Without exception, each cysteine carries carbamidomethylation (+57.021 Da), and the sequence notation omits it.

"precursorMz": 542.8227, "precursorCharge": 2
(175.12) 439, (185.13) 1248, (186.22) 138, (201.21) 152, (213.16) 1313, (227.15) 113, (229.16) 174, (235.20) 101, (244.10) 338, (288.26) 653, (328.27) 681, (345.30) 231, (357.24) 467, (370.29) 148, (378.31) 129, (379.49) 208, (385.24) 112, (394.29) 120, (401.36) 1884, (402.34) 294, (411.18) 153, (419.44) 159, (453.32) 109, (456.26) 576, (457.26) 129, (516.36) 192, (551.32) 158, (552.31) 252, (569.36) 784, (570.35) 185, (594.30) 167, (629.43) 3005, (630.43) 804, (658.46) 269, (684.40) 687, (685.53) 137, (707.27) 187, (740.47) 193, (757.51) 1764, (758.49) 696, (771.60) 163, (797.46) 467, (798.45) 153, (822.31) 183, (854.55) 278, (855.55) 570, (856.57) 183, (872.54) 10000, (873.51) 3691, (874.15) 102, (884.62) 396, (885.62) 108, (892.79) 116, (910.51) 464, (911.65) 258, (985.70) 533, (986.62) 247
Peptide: VLDQLDLLR
Match confidence: very strong
Mods: none
Bonds covered: 8 of 8
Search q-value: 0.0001
From protein: Cell shape-determining protein MreB (mreB, A0A150WCL3)
Location: 334-342
Species: Bdellovibrio bacteriovorus
Observed mass: 1083.631 Da
Stretches of unproven order: none
Peak labels: 175.12 is y1+; 185.13 is a2+; 213.16 is b2+; 288.26 is y2+; 328.27 is b3+; 379.49 is y6++; 401.36 is y3+; 402.34 is y3+ 13C; 456.26 is b4+; 457.26 is b4+ 13C; 552.31 is b5-NH3+; 569.36 is b5+; 570.35 is b5+ 13C; 629.43 is y5+; 630.43 is y5+ 13C; 684.40 is b6+; 685.53 is b6+ 13C; 757.51 is y6+; 758.49 is y6+ 13C; 797.46 is b7+; 798.45 is b7+ 13C; 854.55 is y7-H2O+; 855.55 is y7-NH3+; 856.57 is y7-NH3+ 13C; 872.54 is y7+; 873.51 is y7+ 13C; 910.51 is b8+; 911.65 is b8+ 13C; 985.70 is y8+; 986.62 is y8+ 13C

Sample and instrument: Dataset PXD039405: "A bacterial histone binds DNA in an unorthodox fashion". Conditions of this sample: organism: Bdellovibrio bacteriovorus; material: cells; extract: sucrose gradient top fraction (soluble cytosolic proteins); method: LTQ Orbitrap Velos, CID, 120 min stepped gradient. The sample was digested using trypsin. Acquired with CID fragmentation. The fragment scans are low resolution (about ±0.5 m/z).